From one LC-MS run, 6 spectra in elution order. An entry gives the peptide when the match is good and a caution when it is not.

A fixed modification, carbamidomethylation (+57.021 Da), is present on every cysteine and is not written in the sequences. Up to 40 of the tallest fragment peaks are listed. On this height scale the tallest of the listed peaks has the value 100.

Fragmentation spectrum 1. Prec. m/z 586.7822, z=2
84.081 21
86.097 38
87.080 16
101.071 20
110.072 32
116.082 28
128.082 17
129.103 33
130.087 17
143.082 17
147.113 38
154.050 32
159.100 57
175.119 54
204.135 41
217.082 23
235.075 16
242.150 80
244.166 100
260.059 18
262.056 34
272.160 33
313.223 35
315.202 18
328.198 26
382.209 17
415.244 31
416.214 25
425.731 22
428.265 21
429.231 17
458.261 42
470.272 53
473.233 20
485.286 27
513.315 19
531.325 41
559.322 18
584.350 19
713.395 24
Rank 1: DEQTAHSSIGK (possible, 60%); or something else (possible, 40%)
What each peak is:
84.081	Imm-K-NH3
86.097	Imm-L/I
101.071	Imm-Q
110.072	Imm-H
129.103	y1-H2O
130.087	y1-NH3
147.113	y1
204.135	y2
217.082	a2

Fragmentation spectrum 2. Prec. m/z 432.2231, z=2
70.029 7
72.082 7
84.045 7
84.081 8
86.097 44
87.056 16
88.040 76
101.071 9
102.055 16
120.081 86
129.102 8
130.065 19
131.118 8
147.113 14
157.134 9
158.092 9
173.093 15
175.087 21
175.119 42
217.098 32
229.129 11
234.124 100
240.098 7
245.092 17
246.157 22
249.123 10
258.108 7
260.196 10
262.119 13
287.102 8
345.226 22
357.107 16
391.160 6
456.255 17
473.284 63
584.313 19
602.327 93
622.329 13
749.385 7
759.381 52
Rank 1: NFEQVAR (confident, 99%)
PTMs: none
Theoretical neutral mass: 862.4297 Da
Cleavages seen: 5 of 6
What each peak is:
72.082	Imm-V
84.045	Imm-E-H2O
87.056	a1
101.071	Imm-Q
102.055	Imm-E
120.081	Imm-F
158.092	y1-NH3
175.119	y1
229.129	y2-NH3
234.124	a2
240.098	EQ-H2O internal
245.092	b2-NH3
246.157	y2
258.108	EQ internal
262.119	b2
345.226	y3
391.160	b3
456.255	y4-NH3
473.284	y4
584.313	y5-H2O
602.327	y5

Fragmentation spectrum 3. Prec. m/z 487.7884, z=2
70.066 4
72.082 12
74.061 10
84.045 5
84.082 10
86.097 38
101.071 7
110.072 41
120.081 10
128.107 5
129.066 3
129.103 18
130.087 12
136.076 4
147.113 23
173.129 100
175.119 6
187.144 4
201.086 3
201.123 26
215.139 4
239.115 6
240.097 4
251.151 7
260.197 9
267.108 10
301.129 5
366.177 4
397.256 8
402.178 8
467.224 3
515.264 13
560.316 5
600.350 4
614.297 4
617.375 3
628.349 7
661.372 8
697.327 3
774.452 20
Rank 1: TVLTYHLK (confident, 99%)
PTMs: none
Theoretical neutral mass: 973.5597 Da
Cleavages seen: 6 of 7
What each peak is:
72.082	Imm-V
74.061	a1
84.082	Imm-K-NH3
86.097	Imm-L/I
110.072	Imm-H
129.103	y1-H2O
130.087	y1-NH3
136.076	Imm-Y
147.113	y1
173.129	a2
187.144	LT-CO internal
201.123	b2
215.139	LT internal
251.151	HL internal
260.197	y2
301.129	YH internal
397.256	y3
402.178	TYH internal
515.264	LTYH internal
560.316	y4
661.372	y5
774.452	y6

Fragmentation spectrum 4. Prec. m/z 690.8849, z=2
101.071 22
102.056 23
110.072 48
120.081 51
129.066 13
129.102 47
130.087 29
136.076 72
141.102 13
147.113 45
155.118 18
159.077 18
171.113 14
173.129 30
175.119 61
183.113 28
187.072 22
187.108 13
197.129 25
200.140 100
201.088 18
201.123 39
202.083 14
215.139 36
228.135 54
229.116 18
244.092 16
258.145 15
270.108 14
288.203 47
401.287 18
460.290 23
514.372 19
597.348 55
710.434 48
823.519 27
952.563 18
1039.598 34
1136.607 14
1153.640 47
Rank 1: NLNSEIIHATLR (confident, 99%)
PTMs: none
Theoretical neutral mass: 1379.7521 Da
Cleavages seen: 9 of 11
What each peak is:
102.056	Imm-E
110.072	Imm-H
175.119	y1
197.129	TL-H2O internal
200.140	a2
202.083	NS internal
215.139	TL internal
228.135	b2
288.203	y2
460.290	y4
597.348	y5
710.434	y6
823.519	y7
952.563	y8
1039.598	y9
1136.607	y10-NH3
1153.640	y10

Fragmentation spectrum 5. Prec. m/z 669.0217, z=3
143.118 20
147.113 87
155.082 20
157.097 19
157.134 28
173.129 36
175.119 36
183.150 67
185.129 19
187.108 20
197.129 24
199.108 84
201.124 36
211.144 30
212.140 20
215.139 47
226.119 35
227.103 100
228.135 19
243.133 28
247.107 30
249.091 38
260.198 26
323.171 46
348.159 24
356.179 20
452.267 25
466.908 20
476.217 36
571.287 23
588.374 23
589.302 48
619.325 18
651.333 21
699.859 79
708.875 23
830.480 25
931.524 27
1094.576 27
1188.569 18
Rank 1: M[Oxidation]TVQLPPQYTNQGSLALK (confident, 99%)
PTMs: oxidation on M1
Theoretical neutral mass: 2004.0350 Da
Cleavages seen: 10 of 17
What each peak is:
147.113	y1
249.091	b2
260.198	y2
323.171	PPQ internal
348.159	b3
476.217	b4
571.287	b5-H2O
588.374	y6
589.302	b5
708.875	y13(2+)
830.480	y8
931.524	y9
1094.576	y10

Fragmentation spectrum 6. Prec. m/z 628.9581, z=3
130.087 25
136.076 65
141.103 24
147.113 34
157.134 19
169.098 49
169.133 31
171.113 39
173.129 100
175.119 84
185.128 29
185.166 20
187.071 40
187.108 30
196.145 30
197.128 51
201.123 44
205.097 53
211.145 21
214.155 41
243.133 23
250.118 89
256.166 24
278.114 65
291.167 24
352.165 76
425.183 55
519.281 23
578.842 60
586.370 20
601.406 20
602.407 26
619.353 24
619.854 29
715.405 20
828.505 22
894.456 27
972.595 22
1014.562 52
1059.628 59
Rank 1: SLGDNEEVM[Oxidation]FDIVEGSK (probable, 90%)
PTMs: oxidation on M9
Theoretical neutral mass: 1883.8459 Da
Cleavages seen: 5 of 16
What each peak is:
130.087	y1-NH3
147.113	y1
173.129	a2
201.123	b2
291.167	y3
519.281	y5
894.456	y8

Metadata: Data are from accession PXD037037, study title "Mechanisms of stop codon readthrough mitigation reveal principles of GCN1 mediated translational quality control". Organisms in this study: Caenorhabditis elegans and Homo sapiens. Proteolytic enzyme: trypsin. Which instrument and fragmentation? Q Exactive HF and HCD.